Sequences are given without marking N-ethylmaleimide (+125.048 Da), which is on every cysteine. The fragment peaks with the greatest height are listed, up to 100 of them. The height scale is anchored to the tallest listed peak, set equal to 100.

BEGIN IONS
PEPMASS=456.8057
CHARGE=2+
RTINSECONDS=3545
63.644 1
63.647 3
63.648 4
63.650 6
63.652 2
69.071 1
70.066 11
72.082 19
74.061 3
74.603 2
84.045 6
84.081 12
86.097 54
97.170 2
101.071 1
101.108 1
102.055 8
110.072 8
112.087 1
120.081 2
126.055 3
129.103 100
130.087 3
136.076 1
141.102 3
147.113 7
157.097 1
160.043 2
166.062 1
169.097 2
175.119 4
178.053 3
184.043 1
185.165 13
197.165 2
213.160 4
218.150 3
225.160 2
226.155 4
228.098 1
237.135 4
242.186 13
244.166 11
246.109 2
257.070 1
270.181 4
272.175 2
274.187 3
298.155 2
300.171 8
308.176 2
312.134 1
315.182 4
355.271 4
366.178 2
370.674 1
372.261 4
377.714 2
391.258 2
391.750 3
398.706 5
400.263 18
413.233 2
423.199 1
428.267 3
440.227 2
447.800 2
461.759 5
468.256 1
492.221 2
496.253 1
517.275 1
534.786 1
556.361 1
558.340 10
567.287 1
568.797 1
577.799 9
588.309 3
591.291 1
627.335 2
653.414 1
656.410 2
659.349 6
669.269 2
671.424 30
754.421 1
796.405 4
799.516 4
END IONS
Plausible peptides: {"IKIWKPK": 0.99}
Elemental formula: C46H77N11O8
Explained intensity: 59%
Observed mass: 911.597 Da
Residues whose order the peaks leave open: none
Labelled peaks: 70.066 is imm(P); 84.081 is imm(K-NH3); 86.097 is imm(L/I); 101.108 is imm(K); 129.103 is y1-H2O; 130.087 is y1-NH3; 147.113 is y1; 225.160 is b2-NH3; 226.155 is y2-H2O; 242.186 is b2; 244.166 is y2; 355.271 is b3; 372.261 is y3; 391.750 is y6-NH3^2+; 400.263 is y6^2+; 428.267 is KIW internal; 447.800 is prec-H2O^2+; 556.361 is KIWK internal; 558.340 is y4; 671.424 is y5; 799.516 is y6

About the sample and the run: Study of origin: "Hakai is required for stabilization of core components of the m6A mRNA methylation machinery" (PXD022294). Species: Drosophila melanogaster. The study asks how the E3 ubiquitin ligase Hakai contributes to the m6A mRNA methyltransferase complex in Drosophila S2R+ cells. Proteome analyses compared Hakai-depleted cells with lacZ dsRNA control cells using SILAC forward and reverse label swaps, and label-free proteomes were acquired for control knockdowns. Conditions of this sample: strain: S2R+; material: cells; genotype: control knockdown (lacZ dsRNA). The digest was prepared with trypsin. For these measurements the instrument was Q Exactive Plus and fragmentation was done by HCD.